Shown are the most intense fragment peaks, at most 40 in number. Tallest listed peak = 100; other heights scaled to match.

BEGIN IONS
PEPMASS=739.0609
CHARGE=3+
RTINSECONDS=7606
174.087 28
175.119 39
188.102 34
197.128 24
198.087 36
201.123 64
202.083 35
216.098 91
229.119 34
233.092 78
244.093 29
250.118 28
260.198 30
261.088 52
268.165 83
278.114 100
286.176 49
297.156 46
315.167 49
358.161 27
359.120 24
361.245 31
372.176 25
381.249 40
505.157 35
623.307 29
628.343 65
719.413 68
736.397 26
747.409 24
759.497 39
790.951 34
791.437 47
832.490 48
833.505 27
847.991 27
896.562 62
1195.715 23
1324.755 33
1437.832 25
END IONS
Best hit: YNEDLE[Methyl]LEDAIHTAILTLK
Estimated confidence: 0.85
Lower-ranked matches: -
Theoretical neutral mass: 2214.1420 Da; Share of listed intensity explained: 46%; Backbone bonds with an ion: 9 of 18; Source protein: Proteasome subunit alpha type-2 (PSMA2, P25787); Protein positions: 178-196; Precursor neutral mass: 2214.161 Da; Order not fixed by the main ion series: Y1-N2, E3-L5, D9-I11, T13-L16, L18-K19
Matched peaks: a2 = 250.12, y2 = 260.20, b2-NH3 = 261.09, int(TAI-H2O) = 268.17, b2 = 278.11, int(TAI) = 286.18, int(EDL) = 358.16, int(NED) = 359.12, y3 = 361.25, int(DLE[Methyl]) = 372.18, b4-NH3 = 505.16, y13²⁺ = 719.41, y7 = 759.50, y14²⁺ = 790.95, y8 = 896.56, y11 = 1195.72, y12 = 1324.76, y13 = 1437.83

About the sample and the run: Biological source: Homo sapiens. Ultracentrifugation and iodixanol gradient isolation, RIPA lysis, SDS-PAGE gel run-in, in-gel trypsin digestion, C18 nanoLC 180 min gradient, Q Exactive Plus data-dependent MS/MS. Cleaved with trypsin. Data were collected with HCD fragmentation on Q Exactive Plus.